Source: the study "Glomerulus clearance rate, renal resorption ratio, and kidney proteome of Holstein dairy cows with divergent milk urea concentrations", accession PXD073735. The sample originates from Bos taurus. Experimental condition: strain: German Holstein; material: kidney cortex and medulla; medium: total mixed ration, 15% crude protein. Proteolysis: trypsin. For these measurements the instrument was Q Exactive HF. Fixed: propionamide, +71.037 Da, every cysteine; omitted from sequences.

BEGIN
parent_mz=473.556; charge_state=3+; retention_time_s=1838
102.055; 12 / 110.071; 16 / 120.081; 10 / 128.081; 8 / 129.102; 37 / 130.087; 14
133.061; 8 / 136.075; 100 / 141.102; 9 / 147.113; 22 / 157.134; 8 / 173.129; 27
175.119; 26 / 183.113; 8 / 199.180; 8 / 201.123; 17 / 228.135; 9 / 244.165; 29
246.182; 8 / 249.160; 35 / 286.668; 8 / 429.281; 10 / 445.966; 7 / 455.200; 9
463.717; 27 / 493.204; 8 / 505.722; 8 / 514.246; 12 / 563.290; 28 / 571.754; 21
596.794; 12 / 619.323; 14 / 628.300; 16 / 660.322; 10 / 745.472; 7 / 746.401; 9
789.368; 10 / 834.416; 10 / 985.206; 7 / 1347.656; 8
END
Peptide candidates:
#1 YIDTHELREEN	almost certain
Chemical formula: C60H91N17O23
Calculated mass: 1417.6474 Da
Matched intensity: 44%
Bonds covered: 7 of 10
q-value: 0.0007
Source protein: Leucine rich repeat containing 19 (LRRC19, A0ABI0P103)
Peak annotations: 102.055 imm. E, 110.071 imm. H, 133.061 y1, 136.075 imm. Y, 249.160 a2, 455.200 y7-NH3++, 463.717 y7++, 505.722 y8-NH3++, 514.246 y8++, 571.754 y9++, 628.300 y10++, 660.322 y5, 789.368 y6